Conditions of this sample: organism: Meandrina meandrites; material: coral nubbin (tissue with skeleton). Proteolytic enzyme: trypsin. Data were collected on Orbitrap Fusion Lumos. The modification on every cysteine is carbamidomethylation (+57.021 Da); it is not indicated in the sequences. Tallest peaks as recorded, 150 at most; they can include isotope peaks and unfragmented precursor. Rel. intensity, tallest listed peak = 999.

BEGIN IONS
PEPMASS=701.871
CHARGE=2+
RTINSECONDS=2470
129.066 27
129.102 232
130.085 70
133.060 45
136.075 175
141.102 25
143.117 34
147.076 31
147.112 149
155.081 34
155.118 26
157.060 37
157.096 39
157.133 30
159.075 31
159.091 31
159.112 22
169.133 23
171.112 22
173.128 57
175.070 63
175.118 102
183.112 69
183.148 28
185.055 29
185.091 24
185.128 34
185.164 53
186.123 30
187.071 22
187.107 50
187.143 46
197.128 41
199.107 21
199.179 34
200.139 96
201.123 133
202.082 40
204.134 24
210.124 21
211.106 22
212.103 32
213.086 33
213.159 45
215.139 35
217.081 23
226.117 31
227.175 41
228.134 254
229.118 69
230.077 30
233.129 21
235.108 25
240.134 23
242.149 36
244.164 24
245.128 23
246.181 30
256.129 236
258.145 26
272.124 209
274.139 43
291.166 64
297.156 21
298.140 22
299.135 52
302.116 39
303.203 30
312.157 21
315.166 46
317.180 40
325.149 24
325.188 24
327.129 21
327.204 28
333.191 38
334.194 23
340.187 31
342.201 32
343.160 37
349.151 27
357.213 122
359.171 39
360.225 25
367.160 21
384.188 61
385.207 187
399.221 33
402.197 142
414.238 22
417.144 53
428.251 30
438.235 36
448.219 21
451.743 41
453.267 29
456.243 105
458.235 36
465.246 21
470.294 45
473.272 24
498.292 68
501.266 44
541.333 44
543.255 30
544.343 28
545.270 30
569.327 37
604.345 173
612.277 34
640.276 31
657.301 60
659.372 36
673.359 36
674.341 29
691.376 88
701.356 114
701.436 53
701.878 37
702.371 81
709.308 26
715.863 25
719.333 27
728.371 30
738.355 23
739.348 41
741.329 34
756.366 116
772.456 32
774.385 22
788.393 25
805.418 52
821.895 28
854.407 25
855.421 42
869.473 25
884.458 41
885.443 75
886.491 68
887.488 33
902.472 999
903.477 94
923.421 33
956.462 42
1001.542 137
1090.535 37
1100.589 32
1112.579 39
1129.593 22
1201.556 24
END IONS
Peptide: SSVQVPNSPFNVK
Match confidence: firm, 99%
Chemical formula: C62H99N17O20 | Monoisotopic mass: 1401.7252 Da | Bond coverage: 10 of 12 | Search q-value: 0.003 | Residues the ladder does not order: P9-F10
Identified fragments:
147.112,y(1)
246.181,y(2)
360.225,y(3)
604.345,y(5)
691.376,y(6)
805.418,y(7)
902.472,y(8)
451.743,y(8)++
1001.542,y(9)
1129.593,y(10)
175.070,b(2)
274.139,b(3)
402.197,b(4)
501.266,b(5)
129.102,y(1)-H2O
130.085,y(1)-NH3
673.359,y(6)-H2O
788.393,y(7)-NH3
884.458,y(8)-H2O
885.443,y(8)-NH3
1112.579,y(10)-NH3
157.060,b(2)-H2O
256.129,b(3)-H2O
384.188,b(4)-H2O
147.076,a(2)
473.272,a(5)
297.156,internal SVQ-H2O
299.135,internal PNS
315.166,internal SVQ
325.188,internal QVP
327.204,internal VQV
359.171,internal PFN
543.255,internal PNSPF
657.301,internal PNSPFN
903.477,y(8) 13C